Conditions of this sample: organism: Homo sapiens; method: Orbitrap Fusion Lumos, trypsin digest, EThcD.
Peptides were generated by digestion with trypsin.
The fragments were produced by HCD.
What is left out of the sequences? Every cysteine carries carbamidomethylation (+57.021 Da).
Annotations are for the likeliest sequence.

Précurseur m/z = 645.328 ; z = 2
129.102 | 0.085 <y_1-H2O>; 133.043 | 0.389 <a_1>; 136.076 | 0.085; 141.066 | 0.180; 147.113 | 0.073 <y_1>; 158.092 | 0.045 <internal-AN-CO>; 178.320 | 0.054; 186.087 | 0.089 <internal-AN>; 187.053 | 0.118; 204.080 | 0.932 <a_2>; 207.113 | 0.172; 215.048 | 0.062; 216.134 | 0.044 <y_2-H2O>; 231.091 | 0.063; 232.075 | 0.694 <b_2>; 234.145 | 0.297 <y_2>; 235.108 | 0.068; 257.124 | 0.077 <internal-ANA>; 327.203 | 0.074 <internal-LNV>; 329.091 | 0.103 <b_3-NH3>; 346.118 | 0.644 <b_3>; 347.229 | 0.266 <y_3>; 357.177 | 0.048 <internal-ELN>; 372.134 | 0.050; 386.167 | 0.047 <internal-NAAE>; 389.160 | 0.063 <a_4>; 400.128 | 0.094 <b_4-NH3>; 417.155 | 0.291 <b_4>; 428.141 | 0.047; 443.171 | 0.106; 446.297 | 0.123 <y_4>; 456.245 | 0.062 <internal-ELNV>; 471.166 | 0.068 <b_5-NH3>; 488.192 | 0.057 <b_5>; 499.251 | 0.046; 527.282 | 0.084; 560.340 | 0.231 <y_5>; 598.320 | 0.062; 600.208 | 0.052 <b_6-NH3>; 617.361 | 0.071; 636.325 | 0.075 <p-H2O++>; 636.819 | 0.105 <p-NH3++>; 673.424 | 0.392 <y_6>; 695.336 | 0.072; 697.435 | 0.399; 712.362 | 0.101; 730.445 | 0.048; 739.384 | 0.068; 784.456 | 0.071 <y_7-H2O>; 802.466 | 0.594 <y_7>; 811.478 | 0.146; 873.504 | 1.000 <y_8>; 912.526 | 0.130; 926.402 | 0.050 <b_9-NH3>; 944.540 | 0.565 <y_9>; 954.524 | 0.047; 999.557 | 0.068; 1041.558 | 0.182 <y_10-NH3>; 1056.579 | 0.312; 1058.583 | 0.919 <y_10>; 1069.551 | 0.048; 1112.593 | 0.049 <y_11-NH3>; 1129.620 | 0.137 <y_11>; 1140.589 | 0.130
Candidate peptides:
1. CANAAELNVLSK (99%)
Elemental formula: C53H92N16O19S
Monoisotopic mass: 1288.6445 Da
Intensity explained: 76%
Bonds covered: 11 of 11
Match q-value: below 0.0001
Precursor neutral mass: 1288.641 Da
Residues whose order the peaks leave open: none